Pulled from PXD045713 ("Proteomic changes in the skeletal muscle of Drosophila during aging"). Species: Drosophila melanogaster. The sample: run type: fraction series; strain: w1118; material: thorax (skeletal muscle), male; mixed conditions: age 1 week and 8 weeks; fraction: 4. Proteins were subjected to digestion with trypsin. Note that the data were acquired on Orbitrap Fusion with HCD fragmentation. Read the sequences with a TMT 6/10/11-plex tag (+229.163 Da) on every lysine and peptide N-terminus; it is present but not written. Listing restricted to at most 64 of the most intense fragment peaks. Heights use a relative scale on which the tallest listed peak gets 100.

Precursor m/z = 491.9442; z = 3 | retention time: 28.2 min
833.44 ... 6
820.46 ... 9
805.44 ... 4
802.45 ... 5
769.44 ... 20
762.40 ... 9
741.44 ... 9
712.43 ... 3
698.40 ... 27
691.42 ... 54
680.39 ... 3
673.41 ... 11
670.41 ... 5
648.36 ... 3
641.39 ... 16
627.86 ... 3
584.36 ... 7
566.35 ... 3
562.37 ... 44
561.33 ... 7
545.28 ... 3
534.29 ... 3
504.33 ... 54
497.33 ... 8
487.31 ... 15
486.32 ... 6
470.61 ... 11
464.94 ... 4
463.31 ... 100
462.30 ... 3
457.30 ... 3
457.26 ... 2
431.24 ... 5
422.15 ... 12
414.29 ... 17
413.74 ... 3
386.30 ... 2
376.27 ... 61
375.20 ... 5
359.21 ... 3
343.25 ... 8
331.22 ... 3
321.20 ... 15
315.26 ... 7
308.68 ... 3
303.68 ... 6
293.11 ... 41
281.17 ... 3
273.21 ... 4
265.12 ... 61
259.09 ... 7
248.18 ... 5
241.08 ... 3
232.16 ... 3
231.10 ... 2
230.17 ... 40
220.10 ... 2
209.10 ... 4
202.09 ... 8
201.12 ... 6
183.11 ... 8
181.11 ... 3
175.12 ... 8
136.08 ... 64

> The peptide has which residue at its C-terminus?
Lysine (K).

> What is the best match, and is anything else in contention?
LAM(ox)SNAHQK, 0.99

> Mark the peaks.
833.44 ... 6 [b6]
820.46 ... 9 [unknown]
805.44 ... 4 [a6]
802.45 ... 5 [unknown]
769.44 ... 20 [b6-CH4SO]
762.40 ... 9 [b5]
741.44 ... 9 [unknown]
712.43 ... 3 [y4]
698.40 ... 27 [b5-CH4SO]
691.42 ... 54 [unknown]
680.39 ... 3 [unknown]
673.41 ... 11 [unknown]
670.41 ... 5 [unknown]
648.36 ... 3 [b4]
641.39 ... 16 [y3]
627.86 ... 3 [unknown]
584.36 ... 7 [b4-CH4SO]
566.35 ... 3 [unknown]
562.37 ... 44 [unknown]
561.33 ... 7 [b3]
545.28 ... 3 [unknown]
534.29 ... 3 [unknown]
504.33 ... 54 [y2]
497.33 ... 8 [b3-CH4SO]
487.31 ... 15 [y2-NH3]
486.32 ... 6 [y2-H2O]
470.61 ... 11 [precursor-CH4SO+++]
464.94 ... 4 [unknown]
463.31 ... 100 [unknown]
462.30 ... 3 [unknown]
457.30 ... 3 [unknown]
457.26 ... 2 [y6++]
431.24 ... 5 [unknown]
422.15 ... 12 [unknown]
414.29 ... 17 [b2]
413.74 ... 3 [y5++]
386.30 ... 2 [a2]
376.27 ... 61 [y1]
375.20 ... 5 [unknown]
359.21 ... 3 [unknown]
343.25 ... 8 [b1]
331.22 ... 3 [unknown]
321.20 ... 15 [y3++]
315.26 ... 7 [a1]
308.68 ... 3 [unknown]
303.68 ... 6 [unknown]
293.11 ... 41 [unknown]
281.17 ... 3 [unknown]
273.21 ... 4 [unknown]
265.12 ... 61 [unknown]
259.09 ... 7 [unknown]
248.18 ... 5 [unknown]
241.08 ... 3 [unknown]
232.16 ... 3 [unknown]
231.10 ... 2 [unknown]
230.17 ... 40 [intact tag]
220.10 ... 2 [unknown]
209.10 ... 4 [unknown]
202.09 ... 8 [unknown]
201.12 ... 6 [unknown]
183.11 ... 8 [unknown]
181.11 ... 3 [unknown]
175.12 ... 8 [unknown]
136.08 ... 64 [unknown]